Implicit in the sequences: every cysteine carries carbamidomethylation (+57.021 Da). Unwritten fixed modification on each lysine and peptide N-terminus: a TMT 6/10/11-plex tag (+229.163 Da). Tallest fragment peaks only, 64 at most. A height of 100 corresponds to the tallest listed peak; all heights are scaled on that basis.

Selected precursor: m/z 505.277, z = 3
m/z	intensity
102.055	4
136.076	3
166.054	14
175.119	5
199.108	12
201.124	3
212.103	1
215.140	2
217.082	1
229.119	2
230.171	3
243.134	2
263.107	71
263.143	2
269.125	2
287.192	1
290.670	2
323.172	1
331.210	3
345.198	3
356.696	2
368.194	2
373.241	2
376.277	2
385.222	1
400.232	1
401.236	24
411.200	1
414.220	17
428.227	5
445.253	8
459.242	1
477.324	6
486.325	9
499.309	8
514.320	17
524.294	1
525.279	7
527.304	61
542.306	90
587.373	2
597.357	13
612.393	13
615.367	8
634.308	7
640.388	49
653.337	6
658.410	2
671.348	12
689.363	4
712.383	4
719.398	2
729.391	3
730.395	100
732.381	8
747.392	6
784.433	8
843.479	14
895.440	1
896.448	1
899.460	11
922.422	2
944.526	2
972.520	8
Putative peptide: GNLTDLEPNGVR
Estimated confidence: 99%
PTMs: only the fixed ones; Elemental formula: C61[13C]4H109N18[15N]O22; Share of listed intensity explained: 56%; Bonds covered: 10 of 11; Protein match: 4-hydroxyphenylpyruvate dioxygenase (Hpd, P49429); Measured neutral mass: 1512.809 Da
Peak assignments:
| m/z | ion |
|---|---|
| 102.055 | imm E |
| 175.119 | y1 |
| 201.124 | int DL-CO |
| 212.103 | int PN |
| 215.140 | int LT |
| 217.082 | int TD |
| 229.119 | int DL |
| 230.171 | tag ion |
| 243.134 | int LE |
| 263.143 | y5-NH3++ |
| 269.125 | int PNG |
| 287.192 | b1 |
| 331.210 | y3 |
| 368.194 | int PNGV |
| 373.241 | a2 |
| 401.236 | b2 |
| 428.227 | y4-NH3 |
| 445.253 | y4 |
| 486.325 | a3 |
| 514.320 | b3 |
| 525.279 | y5-NH3 |
| 542.306 | y5 |
| 587.373 | a4 |
| 597.357 | b4-H2O |
| 615.367 | b4 |
| 653.337 | y6-H2O |
| 671.348 | y6 |
| 712.383 | b5-H2O |
| 730.395 | b5 |
| 784.433 | y7 |
| 843.479 | b6 |
| 899.460 | y8 |
| 944.526 | a7 |
| 972.520 | b7 |

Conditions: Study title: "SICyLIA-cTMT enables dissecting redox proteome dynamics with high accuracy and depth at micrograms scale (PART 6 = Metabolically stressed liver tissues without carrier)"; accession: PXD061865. Material from Mus musculus was analysed. Conditions of this sample: strain: C57BL/6J background; material: liver; tmt channels: wild type and ob/ob mouse livers. Proteolysis was carried out with trypsin. Which instrument? Orbitrap Fusion Lumos. Fragments with a clear isotope pattern were recalculated as singly charged ions.